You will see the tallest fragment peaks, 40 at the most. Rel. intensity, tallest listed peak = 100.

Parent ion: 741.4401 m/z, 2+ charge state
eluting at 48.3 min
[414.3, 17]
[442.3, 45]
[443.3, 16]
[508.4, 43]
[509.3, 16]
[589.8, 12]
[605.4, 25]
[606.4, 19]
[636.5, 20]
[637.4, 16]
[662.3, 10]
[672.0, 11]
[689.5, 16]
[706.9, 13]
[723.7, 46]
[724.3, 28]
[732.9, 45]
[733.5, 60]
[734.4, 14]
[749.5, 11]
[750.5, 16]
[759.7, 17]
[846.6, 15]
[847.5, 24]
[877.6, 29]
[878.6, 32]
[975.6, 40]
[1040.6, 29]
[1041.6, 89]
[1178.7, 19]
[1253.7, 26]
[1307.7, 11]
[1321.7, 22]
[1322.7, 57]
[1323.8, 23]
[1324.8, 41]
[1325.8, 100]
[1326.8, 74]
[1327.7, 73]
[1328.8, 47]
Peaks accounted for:
| m/z | ion |
|---|---|
| 508.4 | y2 +GK(tmtpro) |
| 636.5 | y3 +Q |
| 749.5 | y4 +L |
| 877.6 | y6 +GA |
| 1040.6 | y7 +Y |
| 442.3 | b1 +(tmtpro)-H |
| 605.4 | b2 +Y |
| 662.3 | b3 +G |
| 733.5 | b4 +A |
| 846.6 | b5 +L |
| 414.3 | a1 |
| 732.9 | p-H2O²⁺ |
| 443.3 | b1 isotope |
| 509.3 | y2 isotope |
| 734.4 | b4 isotope |
Assignment: (tmtpro)-HYGALQGK(tmtpro), 0.99
Chemical formula: C55[13C]14H110N14[15N]4O17
Monoisotopic mass: 1480.8647 Da
Explained intensity: 31%
Cleavages seen: 6 of 7
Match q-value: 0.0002

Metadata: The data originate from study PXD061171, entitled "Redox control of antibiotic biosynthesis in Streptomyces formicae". Sampled organism(s): Streptomyces formicae. Conditions of this sample: material: whole-cell biomass; medium: SFM agar; time: 5 days growth. For digestion, trypsin was used. The fragmentation method was CID, and the measurements were made on Orbitrap Eclipse. Expect fragment mass errors of up to 0.5 m/z.